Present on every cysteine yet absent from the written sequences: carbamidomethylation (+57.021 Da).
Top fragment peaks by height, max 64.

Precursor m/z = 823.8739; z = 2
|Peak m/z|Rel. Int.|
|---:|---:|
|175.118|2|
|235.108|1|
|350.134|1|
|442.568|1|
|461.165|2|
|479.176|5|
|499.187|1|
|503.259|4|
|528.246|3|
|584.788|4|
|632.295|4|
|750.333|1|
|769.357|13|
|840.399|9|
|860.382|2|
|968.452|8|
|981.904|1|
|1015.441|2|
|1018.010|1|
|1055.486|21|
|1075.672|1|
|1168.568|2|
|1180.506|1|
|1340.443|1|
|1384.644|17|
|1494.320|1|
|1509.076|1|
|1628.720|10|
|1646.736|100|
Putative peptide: FDSELSQAHEEAQR (very high)
Calculated monoisotopic mass: 1645.7332 Da | Intensity explained: 91% | Backbone bonds with an ion: 11 of 13 | Protein: Unconventional myosin-XVIIIa (MYO18A, Q92614) | Residues: 1463-1476 | Taxon: Homo sapiens | Neutral mass: 1645.733 Da | Order taken from the database: E11-Q13
Identified fragments:
175.118: y1
235.108: a2
350.134: b3
461.165: b4-18
479.176: b4
503.259: y4
528.246: y9^2+
584.788: y10^2+
632.295: y5
750.333: y13^2+
769.357: y6
840.399: y7
860.382: b8-18
968.452: y8
1015.441: b9
1055.486: y9
1168.568: y10
1384.644: y12
1646.736: p

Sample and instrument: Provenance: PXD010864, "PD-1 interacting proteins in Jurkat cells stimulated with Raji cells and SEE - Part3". This sample is of Homo sapiens origin. Affinity purification-mass spectrometry of Twin-Strep-tagged PD-1 expressed in Jurkat T cells to define the PD-1 interactome after contact with Raji B cells, with or without PD-L1 and the superantigen SEE. Cells were lysed before or 2 and 5 min after contact, with untagged PD-1 Jurkat cells as specificity controls, in three biological replicates. The runs here are peak lists from data-dependent runs used for spectral library building. Sample details: strain: Jurkat T cells with Raji B cells; material: cell lysate; extract: Strep-Tactin affinity purification of PD-1 complexes. Enzyme: trypsin. Instrument used: Orbitrap Fusion Lumos. Charge deconvolution was applied to those fragments whose charge was readable.